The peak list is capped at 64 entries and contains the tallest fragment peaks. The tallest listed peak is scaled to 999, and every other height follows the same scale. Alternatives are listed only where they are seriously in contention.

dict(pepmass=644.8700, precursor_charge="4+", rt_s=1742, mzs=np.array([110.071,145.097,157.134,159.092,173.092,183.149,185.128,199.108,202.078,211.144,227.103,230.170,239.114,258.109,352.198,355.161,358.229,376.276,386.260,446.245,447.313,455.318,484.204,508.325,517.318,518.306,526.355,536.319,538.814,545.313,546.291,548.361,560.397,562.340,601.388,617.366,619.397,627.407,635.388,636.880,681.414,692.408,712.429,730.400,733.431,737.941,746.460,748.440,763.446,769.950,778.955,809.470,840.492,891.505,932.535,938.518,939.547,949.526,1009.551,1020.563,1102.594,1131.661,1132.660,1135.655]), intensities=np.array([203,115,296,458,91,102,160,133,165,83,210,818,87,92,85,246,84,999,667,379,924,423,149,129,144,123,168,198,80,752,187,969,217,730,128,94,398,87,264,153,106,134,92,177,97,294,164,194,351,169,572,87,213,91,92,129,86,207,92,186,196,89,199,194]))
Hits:
1. ALLTHVGAWAPK(tmt)PEQEATAK(tmt), probability 0.99
Mods: a TMT 6/10/11-plex tag on K12 and a TMT 6/10/11-plex tag on K20
Elemental formula: C112[13C]8H192N28[15N]2O32
Calculated monoisotopic mass: 2575.4528 Da
Cleavages seen: 13 of 19
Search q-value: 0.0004
Residues whose order the peaks leave open: A1-L2, L3-H5, P11-K12, P13-Q15
Annotated peaks: 376.276 = y1 | 548.361 = y3 | 447.313 = y2 | 230.170 = whole tag | 778.955 = y10 2+ | 159.092 = Imm-W | 455.318 = PK(tmt) internal | 619.397 = y4 | 763.446 = b8 | 157.134 = a2 | 737.941 = b12 2+ | 635.388 = b6 | 355.161 = PEQ internal | 227.103 = PE internal | 949.526 = b9 | 110.071 = Imm-H | 536.319 = b5 | 1102.594 = y8 | 748.440 = y5 | 1020.563 = b10 | 769.950 = y10-H2O 2+ | 526.355 = APK(tmt) internal | 185.128 = b2 | 484.204 = PEQE internal | 692.408 = b7 | 199.108 = PE-CO internal | 508.325 = a5 | 938.518 = PK(tmt)PEQE internal | 601.388 = y4-H2O | 518.306 = b5-H2O | 145.097 = AT-CO internal | 681.414 = PK(tmt)PE internal | 258.109 = EQ internal | 173.092 = AT internal | 809.470 = PK(tmt)PEQ internal | 239.114 = TH internal | 352.198 = LTH internal

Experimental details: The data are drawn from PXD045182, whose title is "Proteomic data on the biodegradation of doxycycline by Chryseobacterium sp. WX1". The sample comes from Chryseobacterium sp. P567. Conditions of this sample: strain: WX1; material: cells; time: 24 h; medium: doxycycline degradation medium. Digestion enzyme: trypsin. Measured on Orbitrap Exploris 480 (HCD).